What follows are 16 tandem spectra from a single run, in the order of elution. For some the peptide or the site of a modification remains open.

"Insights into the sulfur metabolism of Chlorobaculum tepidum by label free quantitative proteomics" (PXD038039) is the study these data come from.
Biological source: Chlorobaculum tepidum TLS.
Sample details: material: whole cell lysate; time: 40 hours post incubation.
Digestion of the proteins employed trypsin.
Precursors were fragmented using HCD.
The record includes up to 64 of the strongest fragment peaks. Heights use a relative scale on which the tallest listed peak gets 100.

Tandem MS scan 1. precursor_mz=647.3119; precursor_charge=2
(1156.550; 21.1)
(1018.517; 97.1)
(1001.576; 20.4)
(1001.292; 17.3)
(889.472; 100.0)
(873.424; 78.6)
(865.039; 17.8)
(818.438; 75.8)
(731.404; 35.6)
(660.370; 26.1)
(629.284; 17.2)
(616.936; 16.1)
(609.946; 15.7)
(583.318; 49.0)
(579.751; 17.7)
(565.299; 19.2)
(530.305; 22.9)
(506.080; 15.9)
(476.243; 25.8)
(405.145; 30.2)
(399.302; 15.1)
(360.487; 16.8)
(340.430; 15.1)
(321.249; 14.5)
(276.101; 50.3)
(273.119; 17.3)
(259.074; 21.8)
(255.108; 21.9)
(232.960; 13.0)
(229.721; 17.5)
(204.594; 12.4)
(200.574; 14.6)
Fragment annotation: 476.243 (y4), 660.370 (y6), 731.404 (y7), 818.438 (y8), 889.472 (y9), 1018.517 (y10), 276.101 (b2), 405.145 (b3), 259.074 (b2-NH3)
Proposed sequence: M(+15.99)QEASAAITAER
Confidence: 0.99
Monoisotopic mass: 1292.6031 Da | Cleavages seen: 6 of 11 | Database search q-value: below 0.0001 | From protein: Isopentenyl-diphosphate delta-isomerase (fni, Q8KFR5)

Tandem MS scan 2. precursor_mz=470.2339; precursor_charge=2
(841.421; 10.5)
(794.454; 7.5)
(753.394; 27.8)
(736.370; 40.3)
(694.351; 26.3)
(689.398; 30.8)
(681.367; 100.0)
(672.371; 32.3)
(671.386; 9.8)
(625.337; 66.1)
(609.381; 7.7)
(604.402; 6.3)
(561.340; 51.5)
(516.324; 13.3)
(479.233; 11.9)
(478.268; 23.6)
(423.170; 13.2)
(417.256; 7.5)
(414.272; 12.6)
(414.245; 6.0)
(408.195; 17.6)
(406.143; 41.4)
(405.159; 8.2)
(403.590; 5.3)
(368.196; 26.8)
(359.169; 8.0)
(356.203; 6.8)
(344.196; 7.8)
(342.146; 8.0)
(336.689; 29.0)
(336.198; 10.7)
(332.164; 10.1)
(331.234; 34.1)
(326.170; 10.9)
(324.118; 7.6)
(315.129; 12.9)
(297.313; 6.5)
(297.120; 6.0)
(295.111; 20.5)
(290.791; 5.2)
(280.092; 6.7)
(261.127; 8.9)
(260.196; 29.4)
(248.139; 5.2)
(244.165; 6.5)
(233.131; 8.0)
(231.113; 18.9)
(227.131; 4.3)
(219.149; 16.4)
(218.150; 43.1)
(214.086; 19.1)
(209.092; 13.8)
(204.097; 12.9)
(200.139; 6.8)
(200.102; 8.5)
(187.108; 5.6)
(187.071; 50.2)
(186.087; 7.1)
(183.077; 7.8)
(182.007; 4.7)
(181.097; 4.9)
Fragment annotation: 218.150 (y2), 331.234 (y3), 478.268 (y4), 625.337 (y5), 753.394 (y6), 187.071 (b2), 315.129 (b3), 200.139 (y2-H2O), 414.272 (y4-CH4SO), 561.340 (y5-CH4SO), 689.398 (y6-CH4SO), 736.370 (y6-NH3), 297.120 (b3-H2O), 332.164 (internal M(+15.99)LA), 408.195 (internal FM(+15.99)L), 423.170 (internal QFM(+15.99)), 479.233 (internal FM(+15.99)LA)
Proposed sequence: DAQFM(+15.99)LAK
Confidence: 0.99
Monoisotopic mass: 938.4532 Da | Cleavages seen: 5 of 7 | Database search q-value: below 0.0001 | From protein: Outer membrane lipoprotein BamD-like domain-containing protein (CT0017, Q8KGF1)

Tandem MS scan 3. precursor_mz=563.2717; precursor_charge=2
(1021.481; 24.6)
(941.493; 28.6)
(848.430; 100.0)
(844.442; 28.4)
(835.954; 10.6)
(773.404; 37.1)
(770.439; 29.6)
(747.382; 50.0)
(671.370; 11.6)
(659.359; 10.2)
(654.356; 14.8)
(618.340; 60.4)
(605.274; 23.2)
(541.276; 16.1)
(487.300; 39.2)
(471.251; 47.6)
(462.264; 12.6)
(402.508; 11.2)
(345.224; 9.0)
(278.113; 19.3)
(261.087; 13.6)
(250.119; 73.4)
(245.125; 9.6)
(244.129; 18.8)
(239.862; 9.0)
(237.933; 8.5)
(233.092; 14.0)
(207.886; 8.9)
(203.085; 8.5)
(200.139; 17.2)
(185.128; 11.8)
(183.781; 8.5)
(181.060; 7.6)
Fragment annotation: 487.300 (y5), 618.340 (y6), 747.382 (y7), 848.430 (y8), 278.113 (b2), 261.087 (b2-NH3), 250.119 (a2)
Proposed sequence: NYTEMGAALR
Confidence: 0.90
Monoisotopic mass: 1124.5284 Da | Cleavages seen: 4 of 9 | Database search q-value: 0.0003 | From protein: NmrA-like domain-containing protein (CT1084, Q8KDG6)
Apparently also in the isolation window: IAPANQVAWR, 2+, precursor 563.31. Ions: 185.128 (b2), 659.359 (y5), 773.404 (y6), 844.442 (y7), 941.493 (y8)

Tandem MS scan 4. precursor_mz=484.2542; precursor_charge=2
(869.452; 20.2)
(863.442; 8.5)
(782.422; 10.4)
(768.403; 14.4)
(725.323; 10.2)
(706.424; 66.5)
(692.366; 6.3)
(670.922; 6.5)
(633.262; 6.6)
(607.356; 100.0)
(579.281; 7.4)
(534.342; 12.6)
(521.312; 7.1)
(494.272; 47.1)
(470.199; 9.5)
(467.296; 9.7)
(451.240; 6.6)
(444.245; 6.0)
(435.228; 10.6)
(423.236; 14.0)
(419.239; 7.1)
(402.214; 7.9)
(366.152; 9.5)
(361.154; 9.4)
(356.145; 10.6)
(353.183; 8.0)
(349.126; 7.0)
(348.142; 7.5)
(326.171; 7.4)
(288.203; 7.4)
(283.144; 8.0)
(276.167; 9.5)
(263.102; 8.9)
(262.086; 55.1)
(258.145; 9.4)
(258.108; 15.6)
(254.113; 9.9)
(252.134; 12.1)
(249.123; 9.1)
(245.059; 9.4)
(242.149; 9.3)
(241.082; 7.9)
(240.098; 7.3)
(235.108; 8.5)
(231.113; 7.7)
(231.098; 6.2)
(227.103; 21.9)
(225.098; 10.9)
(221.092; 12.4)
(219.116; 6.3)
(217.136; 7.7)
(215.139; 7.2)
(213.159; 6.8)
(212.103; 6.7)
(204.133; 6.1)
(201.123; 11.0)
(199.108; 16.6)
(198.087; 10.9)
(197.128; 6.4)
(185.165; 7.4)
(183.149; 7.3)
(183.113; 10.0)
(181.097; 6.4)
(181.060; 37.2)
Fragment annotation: 276.167 (y2), 423.236 (y3), 494.272 (y4), 607.356 (y5), 706.424 (y6), 262.086 (b2), 361.154 (b3), 198.087 (b2-CH4SO), 245.059 (b2-NH3)
Proposed sequence: NM(+15.99)VLAFTR
Confidence: 0.99
Monoisotopic mass: 966.4957 Da | Cleavages seen: 5 of 7 | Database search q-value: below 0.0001 | From protein: diguanylate cyclase (CT1105, Q8KDE7)

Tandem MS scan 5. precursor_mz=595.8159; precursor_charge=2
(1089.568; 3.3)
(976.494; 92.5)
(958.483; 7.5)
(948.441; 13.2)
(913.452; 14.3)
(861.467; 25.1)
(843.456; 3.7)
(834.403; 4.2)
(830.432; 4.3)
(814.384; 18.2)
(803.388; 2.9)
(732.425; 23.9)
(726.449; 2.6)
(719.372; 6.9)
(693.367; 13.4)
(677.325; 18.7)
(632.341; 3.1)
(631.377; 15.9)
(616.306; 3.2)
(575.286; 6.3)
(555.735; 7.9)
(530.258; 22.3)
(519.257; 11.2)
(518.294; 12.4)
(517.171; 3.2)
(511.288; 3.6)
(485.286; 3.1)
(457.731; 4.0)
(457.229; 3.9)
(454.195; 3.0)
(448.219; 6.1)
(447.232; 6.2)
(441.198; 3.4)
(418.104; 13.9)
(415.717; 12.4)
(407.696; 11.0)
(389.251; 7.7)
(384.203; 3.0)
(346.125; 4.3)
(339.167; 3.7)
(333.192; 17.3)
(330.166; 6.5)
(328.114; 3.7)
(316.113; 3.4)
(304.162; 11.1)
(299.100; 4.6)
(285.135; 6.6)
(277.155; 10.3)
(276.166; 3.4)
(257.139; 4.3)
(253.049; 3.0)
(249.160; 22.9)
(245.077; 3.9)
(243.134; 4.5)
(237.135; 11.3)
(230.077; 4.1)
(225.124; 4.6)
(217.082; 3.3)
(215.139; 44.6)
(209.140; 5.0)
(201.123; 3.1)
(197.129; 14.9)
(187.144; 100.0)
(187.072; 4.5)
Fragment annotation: 276.166 (y2), 389.251 (y3), 518.294 (y4), 631.377 (y5), 732.425 (y6), 861.467 (y7), 976.494 (y8), 1089.568 (y9), 215.139 (b2), 330.166 (b3), 843.456 (y7-H2O), 958.483 (y8-H2O), 197.129 (b2-H2O), 441.198 (b4-H2O), 187.144 (a2), 217.082 (internal DE-CO), 225.124 (internal IE-H2O), 243.134 (internal IE), 245.077 (internal DE), 328.114 (internal DET-H2O), 346.125 (internal DET)
Proposed sequence: TLDETIELTR
Confidence: 0.99
Monoisotopic mass: 1189.6190 Da | Cleavages seen: 8 of 9 | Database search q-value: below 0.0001 | From protein: Isoprenyl transferase (uppS, Q8KFQ5)
Apparently also in the isolation window: YIVHFPEER, 2+, precursor 595.30. Ions: 277.155 (b2), 304.162 (y2), 530.258 (y4), 677.325 (y5), 814.384 (y6), 913.452 (y7)

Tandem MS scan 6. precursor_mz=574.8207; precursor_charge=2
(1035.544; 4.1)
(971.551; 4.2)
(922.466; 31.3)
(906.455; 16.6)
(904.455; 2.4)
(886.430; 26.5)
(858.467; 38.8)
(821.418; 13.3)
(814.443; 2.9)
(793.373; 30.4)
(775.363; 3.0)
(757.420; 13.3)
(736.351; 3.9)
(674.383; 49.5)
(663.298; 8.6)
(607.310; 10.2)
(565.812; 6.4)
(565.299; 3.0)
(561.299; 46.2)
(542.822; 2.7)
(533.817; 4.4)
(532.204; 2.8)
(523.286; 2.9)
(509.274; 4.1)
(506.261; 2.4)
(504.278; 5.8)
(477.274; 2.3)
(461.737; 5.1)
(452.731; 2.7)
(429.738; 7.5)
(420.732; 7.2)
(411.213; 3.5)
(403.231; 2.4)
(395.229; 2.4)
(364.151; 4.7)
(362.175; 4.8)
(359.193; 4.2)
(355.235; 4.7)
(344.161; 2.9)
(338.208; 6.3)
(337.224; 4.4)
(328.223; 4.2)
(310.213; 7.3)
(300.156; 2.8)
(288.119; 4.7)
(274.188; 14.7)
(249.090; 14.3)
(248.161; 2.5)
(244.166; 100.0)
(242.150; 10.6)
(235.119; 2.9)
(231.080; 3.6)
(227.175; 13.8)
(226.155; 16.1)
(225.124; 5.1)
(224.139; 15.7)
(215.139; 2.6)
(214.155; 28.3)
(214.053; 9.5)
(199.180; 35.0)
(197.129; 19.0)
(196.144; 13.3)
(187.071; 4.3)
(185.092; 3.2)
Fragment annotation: 274.188 (y2), 403.231 (y3), 504.278 (y4), 561.299 (y5), 674.383 (y6), 821.418 (y7), 411.213 (y7^2), 922.466 (y8), 461.737 (y8^2), 1035.544 (y9), 227.175 (b2), 328.223 (b3), 757.420 (y7-CH4SO), 858.467 (y8-CH4SO), 904.455 (y8-H2O), 429.738 (y8-CH4SO^2), 452.731 (y8-H2O^2), 971.551 (y9-CH4SO), 509.274 (y9-H2O^2), 310.213 (b3-H2O), 199.180 (a2), 542.822 (p-CH4SO^2), 565.812 (p-H2O^2), 288.119 (internal GTE), 344.161 (internal LTM(+15.99)-H2O), 362.175 (internal LTM(+15.99))
Proposed sequence: LLTM(+15.99)LGTEVR
Confidence: 0.99
Monoisotopic mass: 1147.6271 Da | Cleavages seen: 8 of 9 | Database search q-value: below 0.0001 | From protein: Chlorophyllide reductase, BchY subunit (bchY, Q8KBG1)
Apparently also in the isolation window: QLIGETFDPK, 2+, precursor 574.30. Ions: 242.150 (b2), 244.166 (y2), 355.235 (b3), 359.193 (y3), 506.261 (y4), 607.310 (y5), 736.351 (y6), 793.373 (y7), 906.455 (y8)

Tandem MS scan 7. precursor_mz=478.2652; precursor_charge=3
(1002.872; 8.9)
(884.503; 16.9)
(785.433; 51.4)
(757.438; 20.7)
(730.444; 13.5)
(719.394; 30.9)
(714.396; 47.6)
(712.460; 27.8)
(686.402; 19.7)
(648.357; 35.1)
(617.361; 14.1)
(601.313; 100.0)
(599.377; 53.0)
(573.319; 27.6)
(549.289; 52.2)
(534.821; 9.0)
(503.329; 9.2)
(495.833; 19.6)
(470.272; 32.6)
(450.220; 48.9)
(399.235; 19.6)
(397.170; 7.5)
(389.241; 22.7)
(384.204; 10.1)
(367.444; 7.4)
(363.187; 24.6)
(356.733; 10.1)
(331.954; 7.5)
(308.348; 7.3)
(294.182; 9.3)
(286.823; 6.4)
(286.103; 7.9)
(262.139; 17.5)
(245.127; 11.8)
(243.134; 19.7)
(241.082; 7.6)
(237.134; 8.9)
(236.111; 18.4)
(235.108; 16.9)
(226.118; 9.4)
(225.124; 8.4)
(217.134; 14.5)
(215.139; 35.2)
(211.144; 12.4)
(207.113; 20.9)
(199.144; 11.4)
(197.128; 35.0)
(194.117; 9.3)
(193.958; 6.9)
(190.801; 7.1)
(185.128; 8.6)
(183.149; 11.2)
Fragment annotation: 262.139 (y2), 363.187 (y3), 450.220 (y4), 549.289 (y5), 648.357 (y6), 719.394 (y7), 399.235 (b3), 470.272 (b4), 601.313 (b5), 714.396 (b6), 785.433 (b7), 884.503 (b8), 573.319 (a5), 686.402 (a6), 757.438 (a7), 185.128 (internal LA), 199.144 (internal VV), 215.139 (internal LE-CO), 225.124 (internal LE-H2O), 243.134 (internal LE)
Proposed sequence: RLEAMLAVVSTDK
Confidence: 0.99
Monoisotopic mass: 1431.7755 Da | Cleavages seen: 9 of 12 | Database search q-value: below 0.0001 | From protein: ATP-dependent protease subunit HslV (hslV, Q8KD62)

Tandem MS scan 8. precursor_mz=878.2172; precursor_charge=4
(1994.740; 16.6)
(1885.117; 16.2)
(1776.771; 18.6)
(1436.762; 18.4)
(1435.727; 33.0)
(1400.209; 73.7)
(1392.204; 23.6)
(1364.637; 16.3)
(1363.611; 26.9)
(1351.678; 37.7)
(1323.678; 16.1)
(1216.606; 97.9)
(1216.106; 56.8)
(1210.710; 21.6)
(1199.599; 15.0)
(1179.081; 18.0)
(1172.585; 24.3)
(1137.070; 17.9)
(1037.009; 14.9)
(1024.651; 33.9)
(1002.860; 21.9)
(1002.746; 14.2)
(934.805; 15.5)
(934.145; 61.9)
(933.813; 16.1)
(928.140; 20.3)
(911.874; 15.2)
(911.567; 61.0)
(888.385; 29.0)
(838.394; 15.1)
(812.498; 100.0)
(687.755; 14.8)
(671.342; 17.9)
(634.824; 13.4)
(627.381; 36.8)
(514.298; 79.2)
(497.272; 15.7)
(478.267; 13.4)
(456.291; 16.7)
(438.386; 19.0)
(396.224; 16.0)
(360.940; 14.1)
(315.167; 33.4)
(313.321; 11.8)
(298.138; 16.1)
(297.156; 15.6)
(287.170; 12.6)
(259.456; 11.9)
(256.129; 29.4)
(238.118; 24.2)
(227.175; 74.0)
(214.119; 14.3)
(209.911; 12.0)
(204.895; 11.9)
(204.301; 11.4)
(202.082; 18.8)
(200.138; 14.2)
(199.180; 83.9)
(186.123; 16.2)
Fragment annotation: 514.298 (y4), 627.381 (y5), 812.498 (y7), 911.567 (y8), 456.291 (y8^2), 1024.651 (y9), 1210.710 (y11), 1137.070 (y20^2), 1172.585 (y21^2), 1216.106 (y22^2), 1351.678 (y25^2), 1400.209 (y26^2), 933.813 (y26^3), 1435.727 (y27^2), 227.175 (b2), 497.272 (y4-NH3), 199.180 (a2), 186.123 (internal GK), 202.082 (internal NS), 214.119 (internal VN), 238.118 (internal PGT-H2O), 256.129 (internal PGT), 297.156 (internal NSI-H2O), 298.138 (internal PEA), 315.167 (internal NSI), 1216.606 (y22^2 M+1)
Proposed sequence: ILVNSIAPGTISAYSGRDEEPEADLVGKIPLER
Confidence: 0.90
Monoisotopic mass: 3508.8413 Da | Cleavages seen: 13 of 32 | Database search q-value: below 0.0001 | From protein: 3-oxoacyl-(Acyl-carrier-protein) reductase, putative (CT1766, Q8KBM0)

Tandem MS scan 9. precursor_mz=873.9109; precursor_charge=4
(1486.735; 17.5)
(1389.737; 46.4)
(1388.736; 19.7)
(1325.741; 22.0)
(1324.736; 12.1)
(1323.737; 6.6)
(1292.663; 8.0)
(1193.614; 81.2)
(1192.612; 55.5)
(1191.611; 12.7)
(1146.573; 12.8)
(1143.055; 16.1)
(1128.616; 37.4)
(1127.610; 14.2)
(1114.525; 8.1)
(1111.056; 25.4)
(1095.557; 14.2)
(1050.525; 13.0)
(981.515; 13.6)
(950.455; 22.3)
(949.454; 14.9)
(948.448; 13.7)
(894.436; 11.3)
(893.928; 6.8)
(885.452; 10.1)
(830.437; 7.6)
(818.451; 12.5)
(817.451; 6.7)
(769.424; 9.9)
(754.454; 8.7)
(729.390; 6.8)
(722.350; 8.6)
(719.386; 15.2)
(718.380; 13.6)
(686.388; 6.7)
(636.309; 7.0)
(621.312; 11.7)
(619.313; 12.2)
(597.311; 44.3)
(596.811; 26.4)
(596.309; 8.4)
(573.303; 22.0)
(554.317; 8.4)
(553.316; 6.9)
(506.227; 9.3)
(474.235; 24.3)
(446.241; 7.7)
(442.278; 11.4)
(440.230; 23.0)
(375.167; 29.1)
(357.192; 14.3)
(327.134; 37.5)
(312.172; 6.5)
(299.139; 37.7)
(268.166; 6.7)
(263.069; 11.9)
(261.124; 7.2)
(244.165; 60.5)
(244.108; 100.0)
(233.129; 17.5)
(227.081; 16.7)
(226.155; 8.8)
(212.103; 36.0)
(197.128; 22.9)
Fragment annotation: 621.312 (y5), 722.350 (y6), 894.436 (y8), 1114.525 (y10), 893.928 (y16^2), 1143.055 (y22^2), 327.134 (b2), 442.278 (y4-CH4SO), 729.390 (y7-CH4SO), 830.437 (y8-CH4SO), 1050.525 (y10-CH4SO), 1486.735 (y14-CH4SO), 1111.056 (y22-CH4SO^2), 636.309 (b5-H2O), 299.139 (a2)
Proposed sequence: YYVLDM(+15.99)FPYPSGSGLHVGHLEGYTATDIM(+15.99)AR
Confidence: 0.90
Monoisotopic mass: 3491.6166 Da | Cleavages seen: 7 of 30 | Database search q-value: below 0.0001 | From protein: Leucine--tRNA ligase (leuS, Q8KBY2)
Apparently also in the isolation window: WGIPVPNYVVIM(+15.99)DPK, 2+, precursor 872.46. Ions: 244.108 (b2), 244.165 (y2), 357.192 (b3), 506.227 (y4), 553.316 (b5), 619.313 (y5), 718.380 (y6), 817.451 (y7), 1191.611 (y10)

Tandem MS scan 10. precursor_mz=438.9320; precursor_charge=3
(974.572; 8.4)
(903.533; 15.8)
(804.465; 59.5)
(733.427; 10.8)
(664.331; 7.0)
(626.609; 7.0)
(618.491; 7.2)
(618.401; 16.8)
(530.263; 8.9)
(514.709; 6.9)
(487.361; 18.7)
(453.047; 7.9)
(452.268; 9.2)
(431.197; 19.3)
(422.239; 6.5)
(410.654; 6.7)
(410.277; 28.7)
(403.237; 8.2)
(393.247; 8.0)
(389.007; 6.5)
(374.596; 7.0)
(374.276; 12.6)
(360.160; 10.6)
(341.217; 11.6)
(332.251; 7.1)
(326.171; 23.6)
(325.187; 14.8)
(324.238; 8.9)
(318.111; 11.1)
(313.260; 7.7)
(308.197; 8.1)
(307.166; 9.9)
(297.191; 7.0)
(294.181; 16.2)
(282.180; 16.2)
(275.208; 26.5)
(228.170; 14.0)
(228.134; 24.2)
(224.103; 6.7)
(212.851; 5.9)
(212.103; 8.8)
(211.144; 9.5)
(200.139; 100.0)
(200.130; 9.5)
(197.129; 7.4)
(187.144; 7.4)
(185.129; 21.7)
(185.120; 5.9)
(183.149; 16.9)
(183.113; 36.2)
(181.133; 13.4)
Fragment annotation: 275.208 (y2), 374.276 (y3), 487.361 (y4), 618.401 (y5), 733.427 (y6), 804.465 (y7), 903.533 (y8), 452.268 (y8^2), 974.572 (y9), 228.134 (b2), 341.217 (b3), 200.139 (a2), 185.129 (internal LA), 228.170 (internal VK), 318.111 (internal ADM), 360.160 (internal DML), 431.197 (internal ADML)
Proposed sequence: NLLAVADMLVKK
Confidence: 0.99
Monoisotopic mass: 1313.7741 Da | Cleavages seen: 9 of 11 | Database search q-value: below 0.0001 | From protein: Pyruvate flavodoxin/ferrodoxin oxidoreductase (nifJ, Q8KC02)

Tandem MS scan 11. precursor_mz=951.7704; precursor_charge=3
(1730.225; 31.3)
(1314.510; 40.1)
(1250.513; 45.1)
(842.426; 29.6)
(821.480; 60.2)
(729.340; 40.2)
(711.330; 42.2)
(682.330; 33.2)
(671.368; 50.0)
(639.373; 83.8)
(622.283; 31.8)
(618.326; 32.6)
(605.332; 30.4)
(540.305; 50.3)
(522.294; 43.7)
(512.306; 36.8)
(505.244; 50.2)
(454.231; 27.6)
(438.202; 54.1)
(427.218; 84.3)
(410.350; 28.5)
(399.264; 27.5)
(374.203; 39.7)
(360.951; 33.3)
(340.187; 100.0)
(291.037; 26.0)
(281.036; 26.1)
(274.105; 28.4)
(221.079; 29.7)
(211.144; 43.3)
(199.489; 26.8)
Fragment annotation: 438.202 (y4), 682.330 (y6), 1314.510 (y12), 729.340 (b7), 842.426 (b8), 374.203 (y4-CH4SO), 505.244 (y5-CH4SO), 618.326 (y6-CH4SO), 1250.513 (y12-CH4SO), 711.330 (b7-H2O)
Proposed sequence: EQADTIAIGEEVALVDDESGELMGSM(+15.99)K
Confidence: 0.60

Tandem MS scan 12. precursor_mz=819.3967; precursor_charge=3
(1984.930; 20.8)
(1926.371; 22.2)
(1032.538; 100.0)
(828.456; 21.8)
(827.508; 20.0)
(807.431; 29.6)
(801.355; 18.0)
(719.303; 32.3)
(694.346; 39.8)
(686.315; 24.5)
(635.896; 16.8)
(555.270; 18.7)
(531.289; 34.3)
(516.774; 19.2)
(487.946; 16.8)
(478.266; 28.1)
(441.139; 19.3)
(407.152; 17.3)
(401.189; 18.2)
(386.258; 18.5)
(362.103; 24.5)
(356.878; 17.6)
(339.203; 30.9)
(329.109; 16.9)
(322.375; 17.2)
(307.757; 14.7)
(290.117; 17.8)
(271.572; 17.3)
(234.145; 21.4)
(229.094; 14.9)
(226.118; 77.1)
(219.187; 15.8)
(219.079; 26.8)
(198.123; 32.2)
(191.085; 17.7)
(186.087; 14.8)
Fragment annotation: 234.145 (y2), 478.266 (y4), 694.346 (y6), 807.431 (y7), 1032.538 (y9), 516.774 (y9^2), 219.079 (b2), 719.303 (b7), 401.189 (b4-H2O), 801.355 (b8-NH3), 191.085 (a2), 339.203 (internal LPQ), 686.315 (internal PQLSEM)
Proposed sequence: M(+15.99)ASIDGQVFGSDSLPQLSEMLSK
Confidence: 0.90
Monoisotopic mass: 2455.1611 Da | Cleavages seen: 7 of 22 | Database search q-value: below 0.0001 | From protein: Large ribosomal subunit protein uL10 (rplJ, Q8KG17)

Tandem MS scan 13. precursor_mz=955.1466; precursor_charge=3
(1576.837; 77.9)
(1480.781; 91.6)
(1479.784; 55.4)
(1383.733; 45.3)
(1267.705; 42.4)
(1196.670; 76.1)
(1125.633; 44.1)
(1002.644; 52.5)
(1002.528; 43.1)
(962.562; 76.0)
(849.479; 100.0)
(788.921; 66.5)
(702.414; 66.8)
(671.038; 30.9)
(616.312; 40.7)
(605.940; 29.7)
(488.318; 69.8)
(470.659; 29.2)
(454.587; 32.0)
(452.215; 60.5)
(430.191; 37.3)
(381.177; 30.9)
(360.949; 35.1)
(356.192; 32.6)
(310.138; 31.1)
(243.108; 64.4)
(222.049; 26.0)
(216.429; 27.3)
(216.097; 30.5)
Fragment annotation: 488.318 (y4), 702.414 (y6), 849.479 (y7), 962.562 (y8), 1125.633 (y9), 1196.670 (y10), 1267.705 (y11), 1479.784 (y13), 1576.837 (y14), 788.921 (y14^2), 243.108 (b2), 356.192 (b3), 310.138 (internal PPD), 381.177 (internal PPDA), 430.191 (internal LSDN), 452.215 (internal PPDAA), 616.312 (internal PYINQ), 1480.781 (y13 M+1)
Proposed sequence: NQLSDNPYINQPPDAAYLFVDITVR
Confidence: 0.90
Monoisotopic mass: 2862.4188 Da | Cleavages seen: 11 of 24 | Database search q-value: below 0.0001 | From protein: DUF4352 domain-containing protein (CT1966, Q8KB32)

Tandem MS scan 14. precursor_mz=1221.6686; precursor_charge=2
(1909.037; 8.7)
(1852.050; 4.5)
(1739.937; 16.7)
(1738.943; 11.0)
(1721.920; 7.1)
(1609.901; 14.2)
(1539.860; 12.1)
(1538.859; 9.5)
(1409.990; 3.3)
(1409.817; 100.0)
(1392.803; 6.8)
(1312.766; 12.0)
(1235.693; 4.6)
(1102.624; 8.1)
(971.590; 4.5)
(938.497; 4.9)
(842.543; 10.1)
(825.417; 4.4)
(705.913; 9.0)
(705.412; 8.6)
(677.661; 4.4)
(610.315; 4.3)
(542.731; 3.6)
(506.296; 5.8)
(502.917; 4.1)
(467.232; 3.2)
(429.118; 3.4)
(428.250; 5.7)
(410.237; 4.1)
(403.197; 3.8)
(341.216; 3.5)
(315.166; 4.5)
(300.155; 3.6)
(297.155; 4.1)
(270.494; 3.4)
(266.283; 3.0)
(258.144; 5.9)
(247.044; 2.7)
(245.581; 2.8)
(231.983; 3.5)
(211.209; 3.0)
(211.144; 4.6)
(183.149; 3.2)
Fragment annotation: 842.543 (y8), 971.590 (y9), 1102.624 (y10), 1312.766 (y12), 1409.817 (y13), 705.412 (y13^2), 1538.859 (y14), 1609.901 (y15), 1738.943 (y16), 1852.050 (y17), 1909.037 (y18), 1392.803 (y13-NH3), 1721.920 (y16-NH3), 403.197 (b4-H2O), 183.149 (internal PL-CO), 211.144 (internal PL), 258.144 (internal LSG), 300.155 (internal GIE), 315.166 (internal SGLG), 341.216 (internal GLGI), 705.913 (y13^2 M+1), 1539.860 (y14 M+1), 1739.937 (y16 M+1)
Proposed sequence: YLSGLGIEAEPPLMETGVIALLR
Confidence: 0.90
Monoisotopic mass: 2441.3240 Da | Cleavages seen: 10 of 22 | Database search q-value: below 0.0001 | From protein: Peptidase, M20/M25/M40 family (CT1052, Q8KDJ8)

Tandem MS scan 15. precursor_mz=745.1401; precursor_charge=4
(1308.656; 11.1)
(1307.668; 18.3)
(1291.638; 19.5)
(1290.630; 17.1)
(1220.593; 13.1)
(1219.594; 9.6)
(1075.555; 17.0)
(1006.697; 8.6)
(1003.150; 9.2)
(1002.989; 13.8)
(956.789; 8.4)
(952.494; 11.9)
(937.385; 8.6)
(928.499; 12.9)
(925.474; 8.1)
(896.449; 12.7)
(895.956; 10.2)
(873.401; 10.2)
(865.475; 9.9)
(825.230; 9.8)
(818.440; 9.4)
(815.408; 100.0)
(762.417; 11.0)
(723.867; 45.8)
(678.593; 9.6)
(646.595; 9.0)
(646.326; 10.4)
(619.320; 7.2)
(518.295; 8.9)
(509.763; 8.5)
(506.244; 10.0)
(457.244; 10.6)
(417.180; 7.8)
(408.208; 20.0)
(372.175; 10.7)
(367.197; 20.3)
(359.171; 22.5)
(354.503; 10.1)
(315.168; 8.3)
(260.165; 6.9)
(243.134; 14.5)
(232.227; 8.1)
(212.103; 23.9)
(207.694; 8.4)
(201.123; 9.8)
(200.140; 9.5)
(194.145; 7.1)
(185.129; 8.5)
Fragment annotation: 457.244 (y3), 815.408 (y6), 408.208 (y6^2), 928.499 (y7), 1075.555 (y8), 723.867 (y11^2), 762.417 (b8), 1219.594 (b12), 1290.630 (b13), 359.171 (internal PNF), 372.175 (internal LEE), 1220.593 (b12 M+1), 1291.638 (b13 M+1)
Proposed sequence: KGLATAGYNDDLAKLEEIFLPNFFYK
Confidence: 0.90
Monoisotopic mass: 2976.5273 Da | Cleavages seen: 8 of 25 | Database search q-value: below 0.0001 | From protein: DUF2971 domain-containing protein (CT1589, Q8KC37)

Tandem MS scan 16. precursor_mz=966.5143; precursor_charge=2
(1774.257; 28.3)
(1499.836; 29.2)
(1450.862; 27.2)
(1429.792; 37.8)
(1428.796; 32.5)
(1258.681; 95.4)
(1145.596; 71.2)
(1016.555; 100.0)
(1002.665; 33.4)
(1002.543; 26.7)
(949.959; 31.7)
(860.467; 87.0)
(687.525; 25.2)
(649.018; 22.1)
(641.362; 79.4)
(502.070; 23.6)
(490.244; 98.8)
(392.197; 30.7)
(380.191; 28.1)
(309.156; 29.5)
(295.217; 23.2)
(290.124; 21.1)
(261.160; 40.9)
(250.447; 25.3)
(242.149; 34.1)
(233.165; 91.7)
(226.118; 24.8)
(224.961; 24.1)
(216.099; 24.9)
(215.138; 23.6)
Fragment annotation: 490.244 (y4), 860.467 (y8), 1016.555 (y10), 1145.596 (y11), 1258.681 (y12), 1428.796 (y14), 1499.836 (y15), 242.149 (internal AGL), 1429.792 (y14 M+1)
Proposed sequence: GLDFAGLLEGVSLAVPSMR
Confidence: 0.90
Monoisotopic mass: 1931.0186 Da | Cleavages seen: 7 of 18 | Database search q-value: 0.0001 | From protein: tRNA-2-methylthio-N(6)-dimethylallyladenosine synthase (miaB, Q8KB05)